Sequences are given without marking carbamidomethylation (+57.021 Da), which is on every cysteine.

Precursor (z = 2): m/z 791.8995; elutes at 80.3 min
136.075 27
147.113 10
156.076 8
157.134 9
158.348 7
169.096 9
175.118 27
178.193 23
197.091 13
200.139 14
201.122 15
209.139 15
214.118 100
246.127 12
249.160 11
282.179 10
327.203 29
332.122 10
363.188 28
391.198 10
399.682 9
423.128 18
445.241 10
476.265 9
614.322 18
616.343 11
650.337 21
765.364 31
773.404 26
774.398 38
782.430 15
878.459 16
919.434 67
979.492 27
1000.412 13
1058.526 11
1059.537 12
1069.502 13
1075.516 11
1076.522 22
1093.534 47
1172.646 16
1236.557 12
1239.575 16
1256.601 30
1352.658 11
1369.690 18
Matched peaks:
m/z 147.113: y1 +K
m/z 363.188: y3 +TD
m/z 476.265: y4 +I
m/z 650.337: y6 +SS
m/z 765.364: y7 +D
m/z 878.459: y8 +L
m/z 979.492: y9 +T
m/z 1093.534: y10 +N
m/z 1256.601: y11 +Y
m/z 1369.690: y12 +L
m/z 214.118: b2 +VN
m/z 327.203: b3 +L
m/z 1075.516: y10-H2O
m/z 1076.522: y10-NH3
m/z 1239.575: y11-NH3
m/z 1352.658: y12-NH3
m/z 197.091: b2-NH3
m/z 201.122: SI internal
m/z 391.198: NLY internal
m/z 136.075: imm(Y)
Likeliest peptide: VNLYNTLDSSITDK
Estimated confidence: 99%
Precursor mass error: -2.6 ppm | Bonds covered: 10 of 13 | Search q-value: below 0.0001 | Precursor neutral mass: 1581.784 Da | Order not shown by the fragments: V1-N2, T12-D13

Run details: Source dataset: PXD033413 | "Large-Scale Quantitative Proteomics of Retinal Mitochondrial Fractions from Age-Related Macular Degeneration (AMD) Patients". Species: Homo sapiens. Sample conditions: material: retinal pigment epithelium, organelle-enriched fraction; clinical group: no AMD (Minnesota Grading System stage 1). Proteins were cut into peptides with trypsin. Analysis was carried out on Orbitrap Fusion Lumos.